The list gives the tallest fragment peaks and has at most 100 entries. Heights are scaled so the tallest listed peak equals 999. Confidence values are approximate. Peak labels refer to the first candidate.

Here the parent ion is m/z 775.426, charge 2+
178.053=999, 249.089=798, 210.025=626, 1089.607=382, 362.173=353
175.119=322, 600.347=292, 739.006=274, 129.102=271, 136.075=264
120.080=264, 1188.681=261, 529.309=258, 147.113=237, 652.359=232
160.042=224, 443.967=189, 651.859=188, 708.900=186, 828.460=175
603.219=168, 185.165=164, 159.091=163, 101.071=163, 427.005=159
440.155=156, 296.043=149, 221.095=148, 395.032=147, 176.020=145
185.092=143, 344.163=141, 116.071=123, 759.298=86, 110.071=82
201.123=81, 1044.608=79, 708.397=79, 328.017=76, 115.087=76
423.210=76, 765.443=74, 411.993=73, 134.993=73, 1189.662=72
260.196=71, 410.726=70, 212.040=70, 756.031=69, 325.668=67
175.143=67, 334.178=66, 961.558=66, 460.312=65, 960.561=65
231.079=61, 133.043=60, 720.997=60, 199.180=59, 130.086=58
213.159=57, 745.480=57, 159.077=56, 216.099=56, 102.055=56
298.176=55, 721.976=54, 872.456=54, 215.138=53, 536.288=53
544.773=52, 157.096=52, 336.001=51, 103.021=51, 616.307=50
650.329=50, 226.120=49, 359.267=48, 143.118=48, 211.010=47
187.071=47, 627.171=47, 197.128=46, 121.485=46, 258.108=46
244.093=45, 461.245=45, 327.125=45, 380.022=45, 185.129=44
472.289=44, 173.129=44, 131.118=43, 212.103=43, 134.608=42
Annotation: {"147.113": "y1 +K", "260.196": "y2 +L", "359.267": "y3 +V", "460.312": "y4 +T", "745.480": "y7 +ATL", "960.561": "y9 +NT", "1089.607": "y10 +E", "1188.681": "y11 +V", "249.089": "b2 +M[+15.9949]T", "362.173": "b3 +L", "461.245": "b4 +V", "129.102": "y1-H2O", "130.086": "y1-NH3", "185.092": "b2-CH4SO", "231.079": "b2-H2O", "298.176": "b3-CH4SO", "344.163": "b3-H2O", "221.095": "a2", "334.178": "a3", "102.055": "immonium E", "961.558": "y9 isotope"}
Best match: M[+15.9949]TLVENTATLTVLK
How sure: confident
Modifications: oxidation on M1; Backbone bonds with an ion: 9 of 13; Observed mass: 1548.837 Da; Stretches of unproven order: M1-T2, N6-T7, A8-L10

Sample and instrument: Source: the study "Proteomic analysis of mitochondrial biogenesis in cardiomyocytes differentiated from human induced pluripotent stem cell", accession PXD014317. Species listed for the study: Homo sapiens and Mus musculus. Sample conditions: material: iPSC-derived cardiomyocytes; time: day 105 of differentiation; extract: mitochondria-enriched protein extract. The digest was prepared with trypsin. MS/MS acquired on Q Exactive.